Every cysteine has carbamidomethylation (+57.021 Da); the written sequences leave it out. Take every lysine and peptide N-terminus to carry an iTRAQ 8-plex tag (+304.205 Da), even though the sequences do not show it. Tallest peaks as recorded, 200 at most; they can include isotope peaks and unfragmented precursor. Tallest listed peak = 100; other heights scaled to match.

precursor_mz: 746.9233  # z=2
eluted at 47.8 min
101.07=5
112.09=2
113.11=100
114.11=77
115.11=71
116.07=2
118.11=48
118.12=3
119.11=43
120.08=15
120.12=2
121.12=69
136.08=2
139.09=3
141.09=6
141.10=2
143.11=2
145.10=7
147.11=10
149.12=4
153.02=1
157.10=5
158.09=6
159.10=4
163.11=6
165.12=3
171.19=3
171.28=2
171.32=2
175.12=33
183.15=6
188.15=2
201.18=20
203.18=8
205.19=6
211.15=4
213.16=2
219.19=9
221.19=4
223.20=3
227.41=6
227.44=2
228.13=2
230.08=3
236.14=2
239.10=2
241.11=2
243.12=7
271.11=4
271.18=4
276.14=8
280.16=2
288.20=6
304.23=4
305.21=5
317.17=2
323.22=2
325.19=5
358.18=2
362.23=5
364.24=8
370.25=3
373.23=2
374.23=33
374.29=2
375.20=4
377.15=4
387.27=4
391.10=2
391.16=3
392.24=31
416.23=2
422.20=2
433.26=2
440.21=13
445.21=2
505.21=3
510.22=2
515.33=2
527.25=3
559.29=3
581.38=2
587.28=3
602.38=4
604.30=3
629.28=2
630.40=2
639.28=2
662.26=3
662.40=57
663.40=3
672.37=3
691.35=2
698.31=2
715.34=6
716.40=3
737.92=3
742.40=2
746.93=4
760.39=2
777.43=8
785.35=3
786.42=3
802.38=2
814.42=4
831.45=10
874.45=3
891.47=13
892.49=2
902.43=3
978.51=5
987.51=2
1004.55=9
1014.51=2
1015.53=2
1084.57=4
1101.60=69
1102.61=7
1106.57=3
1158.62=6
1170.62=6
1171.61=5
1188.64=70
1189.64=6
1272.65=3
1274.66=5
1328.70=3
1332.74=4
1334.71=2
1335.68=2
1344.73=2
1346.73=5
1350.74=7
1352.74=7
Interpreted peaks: 175.12 is y1 +R, 288.20 is y2 +L, 387.27 is y3 +V, 515.33 is y4 +Q, 662.40 is y5 +F, 777.43 is y6 +D, 891.47 is y7 +N, 1004.55 is y8 +L, 1101.60 is y9 +P, 392.24 is b1 +S, 602.38 is b3 +PL, 831.45 is b5 +ND, 978.51 is b6 +F, 158.09 is y1-NH3, 271.18 is y2-NH3, 370.25 is y3-NH3, 1084.57 is y9-NH3, 814.42 is b5-NH3, 737.92 is precursor-H2O^2, 746.93 is precursor^2, 183.15 is internal-PL-CO, 211.15 is internal-PL, 213.16 is internal-VL, 228.13 is internal-LN, 230.08 is internal-ND, 276.14 is internal-FQ, 325.19 is internal-PLN, 375.20 is internal-FQV, 377.15 is internal-NDF, 391.16 is internal-DFQ, 440.21 is internal-PLND, 505.21 is internal-NDFQ, 715.34 is internal-PLNDFQ, 101.07 is Q immonium, 112.09 is R-NH3 immonium, 305.21 is whole tag, 113.11 is tag reporter, 114.11 is tag reporter, 115.11 is tag reporter, 118.11 is tag reporter, 118.12 is tag reporter, 119.11 is tag reporter, 120.12 is tag reporter, 121.12 is tag reporter, 663.40 is y5 isotope, 1102.61 is y9 isotope
Peptide: SPLNDFQVLR, almost certain, 99%
Modified residues: only the fixed ones
Formula: C60[13C]7H109N18[15N]O19
Precursor mass error: -2.1 ppm
Intensity explained: 65%
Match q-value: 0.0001
Neutral mass: 1491.832 Da

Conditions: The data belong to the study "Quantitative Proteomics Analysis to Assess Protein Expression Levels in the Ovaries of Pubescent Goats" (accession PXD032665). This sample is of Capra hircus origin. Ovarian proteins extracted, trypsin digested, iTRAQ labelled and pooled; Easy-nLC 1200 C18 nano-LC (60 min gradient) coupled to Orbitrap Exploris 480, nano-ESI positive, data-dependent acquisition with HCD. Proteins were subjected to digestion with trypsin.